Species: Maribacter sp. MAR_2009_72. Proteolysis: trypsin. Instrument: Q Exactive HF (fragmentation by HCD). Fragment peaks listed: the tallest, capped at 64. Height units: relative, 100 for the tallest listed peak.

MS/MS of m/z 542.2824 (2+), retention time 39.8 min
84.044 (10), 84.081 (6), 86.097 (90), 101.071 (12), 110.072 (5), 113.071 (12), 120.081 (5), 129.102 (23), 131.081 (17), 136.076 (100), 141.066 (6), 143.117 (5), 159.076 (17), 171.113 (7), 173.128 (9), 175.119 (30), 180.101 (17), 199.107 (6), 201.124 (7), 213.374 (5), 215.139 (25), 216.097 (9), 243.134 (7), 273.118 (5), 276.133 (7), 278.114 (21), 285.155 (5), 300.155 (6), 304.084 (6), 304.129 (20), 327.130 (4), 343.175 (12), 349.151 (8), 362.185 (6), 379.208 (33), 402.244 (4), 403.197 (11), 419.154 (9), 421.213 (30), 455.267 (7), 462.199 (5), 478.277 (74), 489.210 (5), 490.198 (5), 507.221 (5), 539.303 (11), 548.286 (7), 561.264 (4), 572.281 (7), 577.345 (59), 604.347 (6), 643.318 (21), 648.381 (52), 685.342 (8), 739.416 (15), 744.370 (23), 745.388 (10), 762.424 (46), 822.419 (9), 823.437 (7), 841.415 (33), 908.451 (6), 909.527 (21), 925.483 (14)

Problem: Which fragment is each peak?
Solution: 175.119 y1 +R | 379.208 y3 +GF | 478.277 y4 +V | 577.345 y5 +V | 648.381 y6 +A | 762.424 y7 +N | 925.483 y8 +Y | 159.076 b2 +GT | 507.221 b5 +YNA | 362.185 y3-NH3 | 141.066 b2-H2O | 304.129 b3-H2O | 419.154 b4-NH3 | 489.210 b5-H2O | 744.370 b8-H2O | 131.081 a2 | 143.117 internal-AV-CO | 171.113 internal-AV | 278.114 internal-YN | 285.155 internal-NAV | 349.151 internal-YNA | 120.081 Imm-F | 136.076 Imm-Y

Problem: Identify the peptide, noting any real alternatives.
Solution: GTYNAVVGFR, almost certain
Another precursor seems to contribute: ISQSAGGIGLSIHNIR, charge 3, m/z 541.64; its peaks: 201.124 b2 | 402.244 y3 | 539.303 y4 | 739.416 y6 | 909.527 y8